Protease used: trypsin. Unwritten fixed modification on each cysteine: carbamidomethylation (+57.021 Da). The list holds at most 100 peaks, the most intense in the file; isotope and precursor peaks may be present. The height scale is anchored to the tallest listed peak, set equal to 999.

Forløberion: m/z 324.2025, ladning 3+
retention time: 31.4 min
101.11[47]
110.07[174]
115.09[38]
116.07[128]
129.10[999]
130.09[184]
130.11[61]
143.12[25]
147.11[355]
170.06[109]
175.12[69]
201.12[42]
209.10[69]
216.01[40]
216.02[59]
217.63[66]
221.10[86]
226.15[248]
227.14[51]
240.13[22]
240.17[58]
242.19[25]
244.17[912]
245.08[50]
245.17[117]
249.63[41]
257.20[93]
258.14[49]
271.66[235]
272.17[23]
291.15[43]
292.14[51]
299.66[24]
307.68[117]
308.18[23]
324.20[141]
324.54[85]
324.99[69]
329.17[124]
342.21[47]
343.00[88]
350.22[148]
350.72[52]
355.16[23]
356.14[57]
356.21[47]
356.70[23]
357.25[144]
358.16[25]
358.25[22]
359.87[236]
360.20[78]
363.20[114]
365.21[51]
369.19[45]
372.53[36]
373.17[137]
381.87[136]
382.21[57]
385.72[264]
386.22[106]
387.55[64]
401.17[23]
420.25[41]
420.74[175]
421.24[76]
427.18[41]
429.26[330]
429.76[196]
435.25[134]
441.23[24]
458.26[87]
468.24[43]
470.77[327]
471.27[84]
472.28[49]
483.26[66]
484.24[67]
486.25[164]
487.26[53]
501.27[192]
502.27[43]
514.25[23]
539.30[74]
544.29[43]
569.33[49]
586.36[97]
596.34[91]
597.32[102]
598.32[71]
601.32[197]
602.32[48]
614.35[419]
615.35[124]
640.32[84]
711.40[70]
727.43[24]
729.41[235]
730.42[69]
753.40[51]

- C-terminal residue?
  Lysine, symbol K.

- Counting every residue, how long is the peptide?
  The peptide is 8 residues long.

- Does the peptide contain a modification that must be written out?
  No, there is none to report.

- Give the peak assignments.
  129.10  y1-18
244.17  y2
614.35  b5
147.11  y1
429.26  y7^2+
226.15  y2-18
729.41  y6
601.32  y5
429.76  y7^2+ iso1
501.27  internal-KKED
130.09  y1-17
420.74  y7-17^2+
486.25  internal-KEDI
357.25  y3
324.20  precursor^3+
373.17  internal-KED
615.35  b5 iso1
245.17  y2 iso1
307.68  b5^2+
597.32  b5-17
586.36  a5
596.34  b5-18
324.54  precursor^3+ iso1
421.24  y7-17^2+ iso1
598.32  b5-17 iso1
711.40  y6-18
730.42  y6 iso1
130.11  y1-18 iso1
487.26  internal-KEDI iso1
365.21  y6^2+
227.14  y2-17
602.32  y5 iso1
356.21  y6-18^2+
101.11  K immonium
502.27  internal-KKED iso1
420.25  y7-18^2+
358.16  internal-EDI
242.19  b2
727.43  b6
356.70  y6-17^2+
308.18  b5^2+ iso1
355.16  internal-KED-18
358.25  y3 iso1

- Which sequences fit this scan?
    IKKEDIPK (prob. 99%)

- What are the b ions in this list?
  b2, b5 and b6.

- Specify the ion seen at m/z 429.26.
  m/z: 429.26 | Ion: y7^2+ | Description: the last 7 residues (KKEDIPK), charge 2+

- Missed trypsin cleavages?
  Yes: after K2 and K3 (2 in all).